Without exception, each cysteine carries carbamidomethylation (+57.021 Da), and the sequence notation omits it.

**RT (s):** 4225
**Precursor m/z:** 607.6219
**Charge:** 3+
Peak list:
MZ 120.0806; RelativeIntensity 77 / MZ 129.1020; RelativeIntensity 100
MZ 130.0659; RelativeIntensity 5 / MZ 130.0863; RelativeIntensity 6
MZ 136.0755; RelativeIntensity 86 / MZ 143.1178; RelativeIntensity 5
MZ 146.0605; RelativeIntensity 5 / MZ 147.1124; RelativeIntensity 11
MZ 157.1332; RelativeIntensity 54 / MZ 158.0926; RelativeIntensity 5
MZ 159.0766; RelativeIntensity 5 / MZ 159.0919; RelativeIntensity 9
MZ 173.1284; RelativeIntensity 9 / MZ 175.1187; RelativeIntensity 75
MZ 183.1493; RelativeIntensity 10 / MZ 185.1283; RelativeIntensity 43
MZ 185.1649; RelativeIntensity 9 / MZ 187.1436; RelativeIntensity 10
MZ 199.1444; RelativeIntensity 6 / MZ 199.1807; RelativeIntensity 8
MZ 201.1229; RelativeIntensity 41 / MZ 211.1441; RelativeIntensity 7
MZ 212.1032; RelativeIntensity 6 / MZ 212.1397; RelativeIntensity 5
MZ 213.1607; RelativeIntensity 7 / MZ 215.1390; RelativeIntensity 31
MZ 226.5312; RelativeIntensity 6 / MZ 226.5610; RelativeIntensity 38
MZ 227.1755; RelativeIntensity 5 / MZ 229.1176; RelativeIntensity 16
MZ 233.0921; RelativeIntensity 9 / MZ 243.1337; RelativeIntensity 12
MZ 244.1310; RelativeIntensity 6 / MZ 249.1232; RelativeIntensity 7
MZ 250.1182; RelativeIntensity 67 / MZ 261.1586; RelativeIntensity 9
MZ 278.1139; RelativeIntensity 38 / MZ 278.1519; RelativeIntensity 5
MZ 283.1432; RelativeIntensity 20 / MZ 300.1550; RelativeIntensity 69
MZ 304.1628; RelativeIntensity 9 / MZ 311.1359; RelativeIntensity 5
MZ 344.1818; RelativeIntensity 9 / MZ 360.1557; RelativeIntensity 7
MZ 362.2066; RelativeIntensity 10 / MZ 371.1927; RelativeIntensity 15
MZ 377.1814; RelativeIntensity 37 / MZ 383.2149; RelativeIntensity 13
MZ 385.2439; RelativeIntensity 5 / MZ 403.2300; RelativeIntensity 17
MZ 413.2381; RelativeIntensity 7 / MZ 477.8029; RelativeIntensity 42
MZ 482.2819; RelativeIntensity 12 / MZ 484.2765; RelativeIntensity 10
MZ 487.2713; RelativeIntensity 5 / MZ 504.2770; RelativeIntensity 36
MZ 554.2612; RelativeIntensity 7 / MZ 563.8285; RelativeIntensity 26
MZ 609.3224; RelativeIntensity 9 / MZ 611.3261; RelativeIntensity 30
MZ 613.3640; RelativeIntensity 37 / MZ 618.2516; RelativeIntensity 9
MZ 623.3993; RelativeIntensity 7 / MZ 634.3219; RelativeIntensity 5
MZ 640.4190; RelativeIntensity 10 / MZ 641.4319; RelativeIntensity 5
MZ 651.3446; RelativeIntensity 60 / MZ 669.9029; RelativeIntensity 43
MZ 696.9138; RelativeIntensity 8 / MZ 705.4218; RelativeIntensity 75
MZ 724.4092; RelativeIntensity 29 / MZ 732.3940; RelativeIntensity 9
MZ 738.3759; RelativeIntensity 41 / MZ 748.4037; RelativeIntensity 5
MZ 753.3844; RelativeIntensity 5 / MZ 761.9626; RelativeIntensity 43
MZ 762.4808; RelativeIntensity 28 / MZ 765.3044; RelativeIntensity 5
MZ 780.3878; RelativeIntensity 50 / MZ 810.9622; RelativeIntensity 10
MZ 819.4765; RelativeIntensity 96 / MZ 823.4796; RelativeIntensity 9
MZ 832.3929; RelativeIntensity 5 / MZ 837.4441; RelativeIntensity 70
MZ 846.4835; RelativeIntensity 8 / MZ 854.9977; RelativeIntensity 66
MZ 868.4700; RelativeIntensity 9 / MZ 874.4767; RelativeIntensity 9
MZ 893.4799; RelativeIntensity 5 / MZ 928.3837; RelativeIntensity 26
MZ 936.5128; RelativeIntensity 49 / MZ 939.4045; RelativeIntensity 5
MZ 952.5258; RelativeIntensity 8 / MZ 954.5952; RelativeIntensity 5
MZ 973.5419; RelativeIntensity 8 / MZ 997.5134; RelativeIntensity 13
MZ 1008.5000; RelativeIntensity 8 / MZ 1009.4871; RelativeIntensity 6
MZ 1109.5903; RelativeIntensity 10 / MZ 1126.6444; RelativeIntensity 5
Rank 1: YFKDMQDIEFTVER, secure
Calculated mass: 1819.8451 Da; Precursor error: -0.7 ppm; Matched intensity: 23%; Bonds covered: 10 of 13; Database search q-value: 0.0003; Organism: Fervidobacterium pennivorans
What each peak is:
- 175.1187: y_1 +R
- 304.1628: y_2 +E
- 403.2300: y_3 +V
- 504.2770: y_4 +T
- 651.3446: y_5 +F
- 780.3878: y_6 +E
- 893.4799: y_7 +I
- 1008.5000: y_8 +D
- 311.1359: b_2 +YF
- 554.2612: b_4 +KD
- 928.3837: b_7 +MQD
- 158.0926: y_1-NH3
- 244.1310: y_4-NH3²⁺
- 634.3219: y_5-NH3
- 283.1432: a_2
- 120.0806: immonium F
- 136.0755: immonium Y
Probable second peptide in the scan: IADLAIVGDWKPIVRR [z=3] - b_2 185.1283, b_3 300.1550, b_4 413.2381, b_5 484.2765, y_7 954.5952, y_9 1126.6444

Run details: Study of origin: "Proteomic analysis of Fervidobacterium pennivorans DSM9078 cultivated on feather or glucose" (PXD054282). Source organism: Fervidobacterium pennivorans DSM 9078. Sample details: strain: DSM 9078; genome: CP003260. Digestion of the proteins employed trypsin. Instrument: Orbitrap Exploris 480.